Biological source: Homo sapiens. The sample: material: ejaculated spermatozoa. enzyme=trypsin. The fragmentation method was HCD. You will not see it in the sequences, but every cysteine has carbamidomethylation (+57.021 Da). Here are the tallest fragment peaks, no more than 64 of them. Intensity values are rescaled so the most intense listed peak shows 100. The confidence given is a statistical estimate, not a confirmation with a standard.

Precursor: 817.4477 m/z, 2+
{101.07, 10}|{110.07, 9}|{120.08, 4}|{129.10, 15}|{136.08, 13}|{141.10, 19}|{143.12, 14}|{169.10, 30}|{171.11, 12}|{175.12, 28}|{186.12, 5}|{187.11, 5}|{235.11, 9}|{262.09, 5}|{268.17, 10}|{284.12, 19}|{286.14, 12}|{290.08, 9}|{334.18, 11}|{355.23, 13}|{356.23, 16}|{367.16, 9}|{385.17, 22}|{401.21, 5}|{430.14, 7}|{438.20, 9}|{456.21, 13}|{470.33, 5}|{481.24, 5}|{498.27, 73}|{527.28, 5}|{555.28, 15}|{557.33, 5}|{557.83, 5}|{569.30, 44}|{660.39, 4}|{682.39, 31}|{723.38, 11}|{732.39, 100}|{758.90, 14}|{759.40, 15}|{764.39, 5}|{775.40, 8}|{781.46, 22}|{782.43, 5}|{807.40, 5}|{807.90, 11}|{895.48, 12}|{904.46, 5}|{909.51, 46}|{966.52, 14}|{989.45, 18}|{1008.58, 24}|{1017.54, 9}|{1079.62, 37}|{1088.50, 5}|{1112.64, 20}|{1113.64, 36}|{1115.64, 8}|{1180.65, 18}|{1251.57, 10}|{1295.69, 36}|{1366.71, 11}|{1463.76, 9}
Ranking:
1. VAPAN[Deamidated]TAVQVIAPPER	99%
Chemical formula: C72H120N20O23
Calculated monoisotopic mass: 1632.8835 Da
Precursor mass error: -1.6 ppm
Intensity explained: 62%
Bonds covered: 12 of 15
Source protein: Actin-related protein T3 (ACTRT3, Q9BYD9)
Location: 317-332
Species: Homo sapiens
Order not shown by the fragments: V1-A2, N5-T6, P14-E15
Peak annotations:
| m/z | ion |
|---|---|
| 101.07 | imm. Q |
| 141.10 | int. AP-CO |
| 143.12 | a2 |
| 169.10 | int. AP |
| 171.11 | b2 |
| 175.12 | y1 |
| 268.17 | b3 |
| 284.12 | int. PAN[Deamidated] |
| 385.17 | int. PAN[Deamidated]T |
| 401.21 | y3 |
| 456.21 | int. PAN[Deamidated]TA |
| 481.24 | y4-NH3 |
| 498.27 | y4 |
| 527.28 | a6 |
| 555.28 | b6 |
| 569.30 | y5 |
| 682.39 | y6 |
| 723.38 | y14-H2O++ |
| 732.39 | y14++ |
| 759.40 | y15-NH3++ |
| 781.46 | y7 |
| 909.51 | y8 |
| 1008.58 | y9 |
| 1079.62 | y10 |
| 1295.69 | y12 |